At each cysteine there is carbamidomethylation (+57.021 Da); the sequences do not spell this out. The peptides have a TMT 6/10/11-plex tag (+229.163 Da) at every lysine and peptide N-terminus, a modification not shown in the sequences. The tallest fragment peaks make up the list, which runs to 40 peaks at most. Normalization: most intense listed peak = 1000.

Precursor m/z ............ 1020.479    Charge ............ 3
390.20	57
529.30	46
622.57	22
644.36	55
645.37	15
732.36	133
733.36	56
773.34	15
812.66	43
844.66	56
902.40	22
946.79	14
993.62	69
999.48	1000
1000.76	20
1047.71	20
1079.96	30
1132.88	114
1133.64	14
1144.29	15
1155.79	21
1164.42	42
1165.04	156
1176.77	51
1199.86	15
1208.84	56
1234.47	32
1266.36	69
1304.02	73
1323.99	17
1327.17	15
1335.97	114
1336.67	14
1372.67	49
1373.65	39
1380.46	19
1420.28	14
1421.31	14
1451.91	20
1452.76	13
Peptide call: ALDDEEAGGRPAM[Oxidation]EPGNGSLDLGGDSAGR (prob. 0.90)
Modifications: oxidation on M13
Monoisotopic mass: 3058.4101 Da
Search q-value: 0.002
Species: Homo sapiens
Neutral mass: 3058.415 Da
Order taken from the database: A1-D3, A7-R10, P11-E14, P15-D21, L22-D25, S26-R29
Peaks accounted for:
- y4, 390.20
- y8, 732.36
- y15, 1372.67
- y23(2+), 1079.96
- y25(2+), 1208.84
- y26(2+), 1266.36
- b3, 529.30
- b4, 644.36
- b5, 773.34
- b6, 902.40
- b10(2+), 622.57
- b21(2+), 1164.42
- b25(2+), 1335.97
- b4 13C, 645.37
- y8 13C, 733.36
- y15 13C, 1373.65

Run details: The biological material was derived from Homo sapiens. Recorded for this sample: run type: fraction series; strain: Jurkat; material: cells; health: T-cell acute lymphoblastic leukemia cell line; time: 4 hours; tmt channels: vehicle (DMSO) x3, ALV1 1 µM, ALV2 1 µM; fraction: 2. Protease: trypsin. The spectra come from Orbitrap Fusion Lumos, and fragmentation was by CID. Expect fragment mass errors of up to 0.5 m/z.